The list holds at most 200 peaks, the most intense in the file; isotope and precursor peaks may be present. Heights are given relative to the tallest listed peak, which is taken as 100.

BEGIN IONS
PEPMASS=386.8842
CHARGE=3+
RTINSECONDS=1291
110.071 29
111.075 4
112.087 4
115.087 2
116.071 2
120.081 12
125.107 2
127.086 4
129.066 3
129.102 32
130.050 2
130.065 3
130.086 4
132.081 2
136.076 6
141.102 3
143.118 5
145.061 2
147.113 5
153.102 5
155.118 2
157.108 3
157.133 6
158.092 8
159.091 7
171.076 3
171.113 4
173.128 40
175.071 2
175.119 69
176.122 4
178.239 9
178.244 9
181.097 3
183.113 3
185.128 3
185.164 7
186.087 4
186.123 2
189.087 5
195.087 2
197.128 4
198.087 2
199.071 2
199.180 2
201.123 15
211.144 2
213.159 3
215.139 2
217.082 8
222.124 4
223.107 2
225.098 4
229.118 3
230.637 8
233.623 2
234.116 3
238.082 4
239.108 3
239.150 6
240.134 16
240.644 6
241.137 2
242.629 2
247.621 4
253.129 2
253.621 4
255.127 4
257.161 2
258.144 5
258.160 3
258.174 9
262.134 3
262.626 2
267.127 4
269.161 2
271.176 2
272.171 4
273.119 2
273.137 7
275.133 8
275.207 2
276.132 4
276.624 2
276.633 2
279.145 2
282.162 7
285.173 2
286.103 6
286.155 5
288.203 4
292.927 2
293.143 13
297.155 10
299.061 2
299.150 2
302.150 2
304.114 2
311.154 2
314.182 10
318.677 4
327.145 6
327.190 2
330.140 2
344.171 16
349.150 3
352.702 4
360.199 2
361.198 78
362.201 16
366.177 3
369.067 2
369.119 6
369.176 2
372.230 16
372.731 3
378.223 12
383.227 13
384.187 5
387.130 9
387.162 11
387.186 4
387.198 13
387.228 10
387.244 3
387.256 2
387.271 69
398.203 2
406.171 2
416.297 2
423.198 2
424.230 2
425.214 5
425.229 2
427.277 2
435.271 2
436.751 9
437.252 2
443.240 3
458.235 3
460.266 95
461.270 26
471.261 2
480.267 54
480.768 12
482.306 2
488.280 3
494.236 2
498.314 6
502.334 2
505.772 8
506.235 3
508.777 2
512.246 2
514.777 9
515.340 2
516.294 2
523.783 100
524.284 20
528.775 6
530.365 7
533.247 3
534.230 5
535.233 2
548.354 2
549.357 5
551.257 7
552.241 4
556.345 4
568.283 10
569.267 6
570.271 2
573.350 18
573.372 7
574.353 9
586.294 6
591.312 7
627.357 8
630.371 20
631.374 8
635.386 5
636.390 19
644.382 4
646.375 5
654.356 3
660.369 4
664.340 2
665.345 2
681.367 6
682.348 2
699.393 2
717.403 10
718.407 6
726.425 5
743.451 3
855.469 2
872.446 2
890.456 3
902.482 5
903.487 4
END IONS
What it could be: {"QKGQSGLVWR": "99%"}
Modified residues: none
Elemental formula: C51H83N17O14
Error: +0.2 ppm
Intensity explained: 35%
Backbone bonds with an ion: 8 of 9
Organism: Homo sapiens
Explained peaks: 460.266 y3; 361.198 y2; 175.119 y1; 461.270 y3 13C; 630.371 y5; 573.350 y4; 344.171 y2-NH3; 362.201 y2 13C; 240.134 b2-NH3; 120.081 b2-H2O(2+); 717.403 y6; 568.283 b6-H2O; 314.182 b3; 297.155 b3-NH3; 574.353 y4 13C; 631.374 y5 13C; 158.092 y1-NH3; 230.637 y3(2+); 159.091 W immonium; 569.267 b6-NH3; 586.294 b6; 239.150 b2-H2O; 718.407 y6 13C; 681.367 b7-H2O; 258.144 internal-SGL; 902.482 y8; 425.214 b4-NH3; 176.122 y1 13C; 112.087 R-NH3 immonium; 222.124 y3-NH3(2+); 903.487 y8 13C; 157.108 y1-H2O; 443.240 y3-NH3; 273.119 internal-GQS; 699.393 y6-H2O; 257.161 b2; 570.271 b6-NH3 13C; 330.140 internal-GQSG; 682.348 b7-NH3; 512.246 b5-NH3; 424.230 b4-H2O; 241.137 b2-NH3 13C

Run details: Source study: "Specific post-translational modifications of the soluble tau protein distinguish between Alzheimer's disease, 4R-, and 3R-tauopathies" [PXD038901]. Organism of origin: Homo sapiens. Recorded for this sample: material: post mortem brain cortex. Proteins were subjected to digestion with trypsin. The measurements used Orbitrap Fusion Lumos as the mass spectrometer and HCD for fragmentation.